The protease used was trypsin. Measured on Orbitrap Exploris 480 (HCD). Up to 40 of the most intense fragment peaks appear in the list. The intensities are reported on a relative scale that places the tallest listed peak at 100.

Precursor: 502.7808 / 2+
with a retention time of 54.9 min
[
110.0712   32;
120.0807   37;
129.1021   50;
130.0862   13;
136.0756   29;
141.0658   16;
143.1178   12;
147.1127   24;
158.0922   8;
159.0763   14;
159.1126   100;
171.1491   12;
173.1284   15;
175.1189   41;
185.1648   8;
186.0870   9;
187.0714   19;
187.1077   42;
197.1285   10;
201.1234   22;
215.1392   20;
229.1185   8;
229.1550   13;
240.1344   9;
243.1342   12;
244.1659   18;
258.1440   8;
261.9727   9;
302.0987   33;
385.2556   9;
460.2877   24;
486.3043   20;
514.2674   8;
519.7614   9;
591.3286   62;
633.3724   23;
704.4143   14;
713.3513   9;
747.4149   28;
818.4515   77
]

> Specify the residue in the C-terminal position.
Leucine or isoleucine, L/I.

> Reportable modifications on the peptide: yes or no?
No modification to report.

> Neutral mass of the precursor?
The value is 1003.547 Da, the product of (m/z − 1.00728) and 2.

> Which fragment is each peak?
229.1550: y(2)
385.2556: y(3)
486.3043: y(4)
633.3724: y(5)
747.4149: y(6)
818.4515: y(7)
187.1077: b(2)
258.1440: b(3)
240.1344: b(3)-H2O
159.1126: a(2)
120.0807: imm F

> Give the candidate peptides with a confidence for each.
SVANFTRPL
Chance of being right: 99%

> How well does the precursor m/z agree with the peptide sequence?
The m/z should be 502.7798 in theory, so the error is +2.0 ppm.

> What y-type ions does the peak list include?
y2, y3, y4, y5, y6 and y7.

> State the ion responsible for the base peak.
The identity of the m/z 159.1126 peak is a(2): the first 2 residues (SV), charge 1+, minus CO.